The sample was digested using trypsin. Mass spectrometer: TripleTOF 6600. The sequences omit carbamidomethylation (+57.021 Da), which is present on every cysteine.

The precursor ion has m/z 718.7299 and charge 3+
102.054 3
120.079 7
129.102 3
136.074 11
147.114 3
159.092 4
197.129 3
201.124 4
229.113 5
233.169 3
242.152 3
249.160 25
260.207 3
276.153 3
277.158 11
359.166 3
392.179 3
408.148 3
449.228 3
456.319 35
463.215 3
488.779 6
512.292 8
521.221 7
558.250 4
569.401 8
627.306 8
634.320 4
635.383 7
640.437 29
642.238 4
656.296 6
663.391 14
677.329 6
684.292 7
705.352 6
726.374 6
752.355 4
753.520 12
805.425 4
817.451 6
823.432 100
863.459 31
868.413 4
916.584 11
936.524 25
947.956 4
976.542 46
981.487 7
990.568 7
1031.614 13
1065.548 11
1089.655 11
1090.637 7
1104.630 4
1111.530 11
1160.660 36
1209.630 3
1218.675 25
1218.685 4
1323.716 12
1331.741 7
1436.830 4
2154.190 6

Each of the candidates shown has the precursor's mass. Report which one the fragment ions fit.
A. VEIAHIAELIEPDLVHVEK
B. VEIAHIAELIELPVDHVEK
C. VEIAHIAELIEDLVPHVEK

Chosen: B (VEIAHIAELIELPVDHVEK).

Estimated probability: 99%
What each peak is: 147.114 [y1]; 276.153 [y2]; 512.292 [y4]; 627.306 [y5]; 726.374 [y6]; 823.432 [y7]; 936.524 [y8]; 1065.548 [y9]; 663.391 [b6]; 863.459 [b8]; 976.542 [b9]; 488.779 [b9^2]; 1218.675 [b11]; 1331.741 [b12]; 129.102 [y1-H2O]; 805.425 [y7-H2O]; 201.124 [a2]; 635.383 [a6]; 2154.190 [precursor]; 197.129 [int PV]; 677.329 [int PVDHVE]; 102.054 [E immonium]